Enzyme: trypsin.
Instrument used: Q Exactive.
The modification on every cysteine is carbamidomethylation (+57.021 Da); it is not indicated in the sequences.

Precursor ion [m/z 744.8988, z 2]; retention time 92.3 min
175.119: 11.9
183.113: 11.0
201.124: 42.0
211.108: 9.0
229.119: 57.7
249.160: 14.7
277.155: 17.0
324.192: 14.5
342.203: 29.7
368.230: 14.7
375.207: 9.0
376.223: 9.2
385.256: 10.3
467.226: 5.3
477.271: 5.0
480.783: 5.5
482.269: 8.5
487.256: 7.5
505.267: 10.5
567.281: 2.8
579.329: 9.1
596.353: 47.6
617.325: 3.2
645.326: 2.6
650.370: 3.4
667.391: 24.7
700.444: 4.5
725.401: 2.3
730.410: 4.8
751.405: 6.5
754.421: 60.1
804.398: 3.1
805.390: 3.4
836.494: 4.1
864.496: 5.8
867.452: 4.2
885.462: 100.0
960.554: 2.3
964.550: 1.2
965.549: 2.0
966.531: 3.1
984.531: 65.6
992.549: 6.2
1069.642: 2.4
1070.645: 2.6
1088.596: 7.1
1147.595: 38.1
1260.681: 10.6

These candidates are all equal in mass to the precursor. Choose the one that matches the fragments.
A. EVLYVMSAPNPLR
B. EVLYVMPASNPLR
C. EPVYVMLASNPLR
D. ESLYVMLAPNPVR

Answer: A (EVLYVMSAPNPLR).

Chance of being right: 99%
Marked peaks: 175.119 y1, 385.256 y3, 596.353 y5, 667.391 y6, 754.421 y7, 885.462 y8, 984.531 y9, 1147.595 y10, 1260.681 y11, 229.119 b2, 342.203 b3, 505.267 b4, 368.230 y3-NH3, 482.269 y4-NH3, 579.329 y5-NH3, 867.452 y8-H2O, 211.108 b2-H2O, 324.192 b3-H2O, 487.256 b4-H2O, 804.398 b7-H2O, 201.124 a2, 477.271 a4, 249.160 internal LY-CO, 277.155 internal LY, 376.223 internal VLY